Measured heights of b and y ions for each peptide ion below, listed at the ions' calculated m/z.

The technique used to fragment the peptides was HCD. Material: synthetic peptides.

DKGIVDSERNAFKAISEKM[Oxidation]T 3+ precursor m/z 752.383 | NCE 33
120.066[0.086][y1] 244.129[0.840][b2] 267.101[0.775][y2] 301.151[0.614][b3] 395.196[0.497][y3]
414.235[0.436][b4] 462.247[0.080][y8^2+] 500.757[0.036][b9^2+] 513.303[0.173][b5] 524.238[0.100][y4]
593.297[0.097][b11^2+] 611.271[0.403][y5] 628.330[0.267][b6] 666.831[0.106][b12^2+] 706.372[0.079][y12^2+]
715.362[0.086][b7] 724.355[0.226][y6] 730.878[0.312][b13^2+] 766.397[0.471][b14^2+] 795.392[0.282][y7]
814.409[0.303][y14^2+] 822.939[0.277][b15^2+] 866.455[0.102][b16^2+] 871.923[0.326][y15^2+] 921.457[0.681][y16^2+]
923.487[0.150][y8] 930.976[0.183][b17^2+] 977.999[0.177][y17^2+] 995.024[0.484][b18^2+] 1006.510[1.000][y18^2+]
1070.555[0.061][y9] 1070.557[0.061][y19^2+] 1185.586[0.073][b11] 1332.654[0.061][b12]

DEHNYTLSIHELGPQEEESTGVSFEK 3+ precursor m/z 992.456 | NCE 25
147.113[0.157][y1] 382.136[0.280][b3] 496.179[0.139][b4] 510.256[0.379][y4] 605.778[0.378][b10^2+]
670.299[1.000][b11^2+] 726.841[0.925][b12^2+] 733.836[0.459][y13^2+] 755.352[0.878][b13^2+] 762.347[0.205][y14^2+]
854.425[0.220][y8] 867.908[0.283][b15^2+] 883.410[0.127][y16^2+] 932.429[0.193][b16^2+] 951.939[0.393][y17^2+]
960.406[0.128][b8] 983.468[0.731][y9] 996.950[0.246][b17^2+] 1051.997[0.165][y19^2+] 1073.490[0.170][b9]
1108.540[0.131][y20^2+] 1112.511[0.238][y10] 1159.063[0.395][y21^2+] 1210.549[0.122][b10] 1233.556[0.268][b22^2+]
1240.595[0.382][y22^2+] 1241.553[0.263][y11] 1297.616[0.517][y23^2+] 1466.665[0.367][y13] 1509.697[0.188][b13]
1523.686[0.607][y14] 1636.770[0.250][y15]

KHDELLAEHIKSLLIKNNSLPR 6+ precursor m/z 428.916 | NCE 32
133.584[0.004][b2^2+] 136.589[0.037][y2^2+] 175.119[0.370][y1] 191.098[0.013][b3^2+] 193.132[0.004][y3^2+]
255.619[0.014][b4^2+] 266.161[0.035][b2] 272.172[1.000][y2] 312.161[0.043][b5^2+] 368.703[0.015][b6^2+]
381.188[0.036][b3] 385.256[0.076][y3] 404.222[0.012][b7^2+] 414.738[0.061][y7^2+] 467.921[0.011][b12^3+]
468.743[0.008][b8^2+] 471.280[0.033][y8^2+] 472.288[0.042][y4] 505.616[0.008][b13^3+] 510.231[0.030][b4]
527.822[0.012][y9^2+] 537.272[0.027][b9^2+] 543.310[0.014][b14^3+] 545.002[0.008][y14^3+] 586.331[0.033][y5]
593.814[0.019][b10^2+] 611.695[0.009][y16^3+] 623.315[0.054][b5] 627.880[0.010][y11^2+] 657.862[0.013][b11^2+]
700.374[0.067][y6] 701.378[0.037][b12^2+] 736.399[0.020][b6] 757.920[0.017][b13^2+] 807.436[0.018][b7]
814.462[0.032][b14^2+] 828.469[0.016][y7] 871.004[0.007][b15^2+] 936.479[0.012][b8] 1186.621[0.006][b10]

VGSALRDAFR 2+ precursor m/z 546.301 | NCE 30
157.097[0.122][b2] 175.119[0.655][y1] 244.129[0.070][b3] 315.166[0.030][b4] 322.187[0.032][y2]
393.224[1.000][y3] 468.257[0.041][y8^2+] 496.767[0.093][y9^2+] 508.251[0.200][y4] 584.352[0.078][b6]
699.378[0.824][b7] 770.416[0.125][b8] 917.484[0.425][b9] 935.506[0.135][y8]

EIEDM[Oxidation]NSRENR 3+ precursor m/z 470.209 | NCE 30
175.119[0.436][y1] 243.134[0.206][b2] 289.162[0.083][y2] 331.172[0.153][y5^2+] 388.194[0.165][y6^2+]
461.712[0.391][y7^2+] 519.225[0.668][y8^2+] 574.306[0.213][y4] 583.746[1.000][y9^2+] 640.288[0.051][y10^2+]

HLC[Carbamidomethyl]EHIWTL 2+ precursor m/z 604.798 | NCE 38
132.102[0.038][y1] 233.150[0.188][y2] 251.150[0.394][b2] 339.145[0.729][b5^2+] 395.687[0.087][b6^2+]
411.181[0.084][b3] 419.229[0.024][y3] 488.727[0.017][b7^2+] 539.250[0.045][b8^2+] 540.224[0.646][b4]
677.282[1.000][b5] 790.366[0.264][b6]

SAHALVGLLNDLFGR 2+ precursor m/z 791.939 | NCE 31
159.076[0.005][b2] 175.119[0.035][y1] 232.140[0.033][y2] 296.135[0.616][b3] 367.172[0.696][b4]
379.209[0.042][y3] 480.257[0.471][b5] 492.293[0.220][y4] 546.296[0.007][b11^2+] 579.325[0.208][b6]
607.320[0.039][y5] 636.346[0.073][b7] 712.904[0.179][y13^2+] 721.363[0.102][y6] 748.423[0.009][y14^2+]
749.430[0.048][b8] 834.447[0.174][y7] 862.515[0.019][b9] 947.531[0.104][y8] 1004.552[1.000][y9]
1091.584[0.016][b11] 1103.621[0.747][y10] 1204.668[0.008][b12] 1216.705[0.588][y11] 1287.742[0.491][y12]
1351.737[0.006][b13] 1424.801[0.010][y13]

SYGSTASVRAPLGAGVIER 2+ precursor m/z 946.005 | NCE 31
175.119[1.000][y1] 251.103[0.060][b2] 304.162[0.046][y2] 308.124[0.063][b3] 569.838[0.046][y11^2+]
573.336[0.055][y5] 688.352[0.134][b15^2+] 698.407[0.132][y14^2+] 701.394[0.063][y7] 748.931[0.040][y15^2+]
820.958[0.063][y17^2+] 909.442[0.274][b9] 911.531[0.619][y9] 980.480[0.145][b10] 982.568[0.513][y10]
1190.616[0.050][b12] 1247.638[0.041][b13] 1318.675[0.036][b14] 1375.696[0.043][b15] 1474.765[0.060][b16]
1716.891[0.108][b18]

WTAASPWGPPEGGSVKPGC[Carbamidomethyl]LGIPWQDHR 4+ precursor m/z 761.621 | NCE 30
175.119[0.108][y1] 288.134[0.129][b2] 312.178[0.670][y2] 359.171[0.063][b3] 371.175[0.064][y5^2+]
419.701[0.470][y6^2+] 427.205[0.037][y3] 430.208[0.063][b4] 476.243[0.012][y7^2+] 517.241[0.084][b5]
555.263[0.117][y4] 614.293[0.037][b6] 641.311[0.019][y10^2+] 697.346[0.039][y19^3+] 718.349[0.071][y12^2+]
729.697[0.287][y20^3+] 741.343[0.120][y5] 748.704[0.019][y21^3+] 782.396[0.058][y13^2+] 800.373[0.029][b7]
831.930[0.031][y14^2+] 838.395[1.000][y6] 843.081[0.123][y23^3+] 857.394[0.110][b8] 903.957[0.044][y16^2+]
919.450[0.013][y26^3+] 932.468[0.108][y17^2+] 951.480[0.028][y7] 954.447[0.016][b9] 996.989[0.059][y18^2+]
1008.501[0.121][y8] 1045.516[0.350][y19^2+] 1046.999[0.087][b21^2+] 1051.500[0.020][b10] 1094.042[0.197][y20^2+]
1121.585[0.031][y9] 1122.553[0.264][y21^2+] 1215.592[0.036][y22^2+] 1435.690[0.178][y12]